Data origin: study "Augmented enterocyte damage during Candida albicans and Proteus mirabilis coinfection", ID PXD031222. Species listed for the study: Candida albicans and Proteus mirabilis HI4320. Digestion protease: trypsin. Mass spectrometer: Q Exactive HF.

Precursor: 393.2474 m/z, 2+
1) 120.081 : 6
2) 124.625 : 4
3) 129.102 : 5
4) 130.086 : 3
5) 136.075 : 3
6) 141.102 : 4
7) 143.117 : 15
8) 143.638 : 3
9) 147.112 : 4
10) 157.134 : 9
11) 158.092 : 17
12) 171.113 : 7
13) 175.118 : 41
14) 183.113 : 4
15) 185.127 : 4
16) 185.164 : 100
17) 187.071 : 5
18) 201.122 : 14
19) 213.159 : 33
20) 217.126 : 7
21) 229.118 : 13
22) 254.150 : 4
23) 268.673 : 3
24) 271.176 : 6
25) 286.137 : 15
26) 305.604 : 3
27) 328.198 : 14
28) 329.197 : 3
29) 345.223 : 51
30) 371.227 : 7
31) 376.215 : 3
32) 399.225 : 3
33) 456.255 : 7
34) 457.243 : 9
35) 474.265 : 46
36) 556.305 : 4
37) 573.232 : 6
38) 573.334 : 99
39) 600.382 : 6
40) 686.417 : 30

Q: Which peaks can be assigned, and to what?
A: 143.117 (internal GI-28) | 158.092 (y1-17) | 171.113 (internal GI) | 175.118 (y1) | 185.164 (a2) | 187.071 (internal EG) | 201.122 (internal VE-28) | 213.159 (b2) | 229.118 (internal VE) | 271.176 (y2-17) | 286.137 (internal VEG) | 328.198 (y3-17) | 345.223 (y3) | 399.225 (internal LVEG) | 456.255 (y4-18) | 457.243 (y4-17) | 474.265 (y4) | 556.305 (y5-17) | 573.334 (y5) | 686.417 (y6)

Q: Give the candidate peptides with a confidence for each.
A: VLVEGIR - 99%

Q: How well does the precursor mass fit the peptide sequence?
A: Theoretical m/z 393.2476; mass error -0.6 ppm.

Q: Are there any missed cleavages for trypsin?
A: There are none.